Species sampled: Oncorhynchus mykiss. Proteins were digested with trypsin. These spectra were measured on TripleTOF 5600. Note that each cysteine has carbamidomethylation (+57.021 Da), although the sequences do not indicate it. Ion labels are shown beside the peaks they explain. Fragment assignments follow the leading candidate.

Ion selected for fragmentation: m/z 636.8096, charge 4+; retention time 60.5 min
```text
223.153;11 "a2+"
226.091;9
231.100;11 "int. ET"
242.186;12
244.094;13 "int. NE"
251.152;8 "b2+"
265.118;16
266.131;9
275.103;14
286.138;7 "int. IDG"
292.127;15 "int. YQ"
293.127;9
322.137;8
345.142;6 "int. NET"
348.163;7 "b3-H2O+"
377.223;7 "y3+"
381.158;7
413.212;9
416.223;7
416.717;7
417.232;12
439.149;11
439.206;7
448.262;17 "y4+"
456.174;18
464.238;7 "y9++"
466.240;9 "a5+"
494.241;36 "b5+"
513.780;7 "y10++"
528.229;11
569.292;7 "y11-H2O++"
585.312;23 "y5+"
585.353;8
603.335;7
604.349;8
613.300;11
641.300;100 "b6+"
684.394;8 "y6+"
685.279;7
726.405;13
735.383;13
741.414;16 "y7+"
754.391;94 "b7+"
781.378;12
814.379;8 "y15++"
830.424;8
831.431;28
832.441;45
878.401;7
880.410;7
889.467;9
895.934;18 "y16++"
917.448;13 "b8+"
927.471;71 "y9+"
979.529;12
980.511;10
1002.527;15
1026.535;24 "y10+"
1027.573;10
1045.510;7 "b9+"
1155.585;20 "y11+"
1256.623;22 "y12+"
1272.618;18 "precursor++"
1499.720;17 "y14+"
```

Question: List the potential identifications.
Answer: HIDGAFIYQNETEVGEGVHAMVK
Reliability: high, 99%
Other candidates: none close